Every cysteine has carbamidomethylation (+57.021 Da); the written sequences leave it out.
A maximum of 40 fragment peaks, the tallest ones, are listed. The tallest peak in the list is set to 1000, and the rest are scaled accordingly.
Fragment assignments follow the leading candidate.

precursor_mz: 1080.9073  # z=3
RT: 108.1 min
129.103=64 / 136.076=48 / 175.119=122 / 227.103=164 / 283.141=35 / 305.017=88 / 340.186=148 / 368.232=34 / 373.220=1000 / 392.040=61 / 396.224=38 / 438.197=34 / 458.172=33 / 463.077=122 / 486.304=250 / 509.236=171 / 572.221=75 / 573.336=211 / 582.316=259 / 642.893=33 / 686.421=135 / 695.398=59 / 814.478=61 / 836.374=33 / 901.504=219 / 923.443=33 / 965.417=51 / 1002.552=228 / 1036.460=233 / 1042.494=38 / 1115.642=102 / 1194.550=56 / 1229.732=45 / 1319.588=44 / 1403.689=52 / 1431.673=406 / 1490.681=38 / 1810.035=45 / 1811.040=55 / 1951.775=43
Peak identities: y(1) at 175.119, y(3) at 373.220, y(4) at 486.304, y(5) at 573.336, y(6) at 686.421, y(7) at 814.478, y(8) at 901.504, y(9) at 1002.552, y(10) at 1115.642, y(16) at 1810.035, b(5) at 438.197, b(6) at 509.236, b(9) at 836.374, b(10) at 965.417, b(11) at 1036.460, b(15) at 1431.673, a(15) at 1403.689, internal PE at 227.103, internal PQG at 283.141, internal IPE at 340.186, internal PQGI at 396.224, internal PELIE at 582.316, internal PELIEL at 695.398, y(16) iso1 at 1811.040
Shortlist:
1. PGGPEAPETEAPQGIPELIELLTSQISIPTR - high, 99%
Formula: C143H234N36O49
Mass error: +2.3 ppm
Bond coverage: 15 of 30
Protein: Selenocysteine-specific elongation factor (EEFSEC, P57772)
Residues: 188-218
Neutral mass: 3239.700 Da
Residues whose order the peaks leave open: P1-E5, P7-T9, P12-I15, P16-L21, P29-T30

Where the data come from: The biological material was derived from Homo sapiens. Enzyme: trypsin. Tandem mass spectra were obtained by HCD.